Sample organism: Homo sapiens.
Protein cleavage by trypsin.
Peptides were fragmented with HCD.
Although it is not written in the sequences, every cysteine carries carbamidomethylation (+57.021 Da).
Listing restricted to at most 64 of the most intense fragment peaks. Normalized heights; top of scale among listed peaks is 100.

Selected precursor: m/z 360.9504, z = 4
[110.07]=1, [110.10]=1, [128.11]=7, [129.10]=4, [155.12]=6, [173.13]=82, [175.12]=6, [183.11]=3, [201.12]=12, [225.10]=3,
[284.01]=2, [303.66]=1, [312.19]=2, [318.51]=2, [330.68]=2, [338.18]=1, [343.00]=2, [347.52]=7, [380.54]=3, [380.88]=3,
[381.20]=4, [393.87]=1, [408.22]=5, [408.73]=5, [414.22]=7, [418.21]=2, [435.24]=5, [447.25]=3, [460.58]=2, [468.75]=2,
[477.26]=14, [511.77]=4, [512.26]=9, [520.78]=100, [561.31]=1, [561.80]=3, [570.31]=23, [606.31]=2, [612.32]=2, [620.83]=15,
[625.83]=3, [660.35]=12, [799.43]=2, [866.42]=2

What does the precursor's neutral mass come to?
1439.772 Da [(m/z − 1.00728) × 4].

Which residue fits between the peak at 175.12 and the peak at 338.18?
The observed gap, 163.06, agrees with the residue mass of tyrosine (Y), 163.06.

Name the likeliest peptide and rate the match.
TVTVSHRPQPYR
P(correct): 0.99

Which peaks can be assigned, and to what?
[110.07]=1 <imm H>, [110.10]=1 <?>, [128.11]=7 <?>, [129.10]=4 <?>, [155.12]=6 <?>, [173.13]=82 <a2>, [175.12]=6 <y1>, [183.11]=3 <b2-H2O>, [201.12]=12 <b2>, [225.10]=3 <internal SH>,
[284.01]=2 <?>, [303.66]=1 <?>, [312.19]=2 <?>, [318.51]=2 <y7^3>, [330.68]=2 <y5^2>, [338.18]=1 <y2>, [343.00]=2 <?>, [347.52]=7 <y8^3>, [380.54]=3 <y9^3>, [380.88]=3 <y9^3 iso1>,
[381.20]=4 <internal SHR>, [393.87]=1 <?>, [408.22]=5 <?>, [408.73]=5 <y6^2>, [414.22]=7 <y10^3>, [418.21]=2 <y3-NH3>, [435.24]=5 <y3>, [447.25]=3 <y11^3>, [460.58]=2 <?>, [468.75]=2 <y7-NH3^2>,
[477.26]=14 <y7^2>, [511.77]=4 <y8-H2O^2>, [512.26]=9 <y8-NH3^2>, [520.78]=100 <y8^2>, [561.31]=1 <y9-H2O^2>, [561.80]=3 <?>, [570.31]=23 <y9^2>, [606.31]=2 <?>, [612.32]=2 <y10-NH3^2>, [620.83]=15 <y10^2>,
[625.83]=3 <?>, [660.35]=12 <y5>, [799.43]=2 <y6-NH3>, [866.42]=2 <?>

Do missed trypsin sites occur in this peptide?
None.

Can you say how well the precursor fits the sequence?
Error +6.3 ppm vs. calculated m/z 360.9481.

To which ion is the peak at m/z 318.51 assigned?
The signal at m/z 318.51 is annotated y7^3: the last 7 residues (HRPQPYR), charge 3+.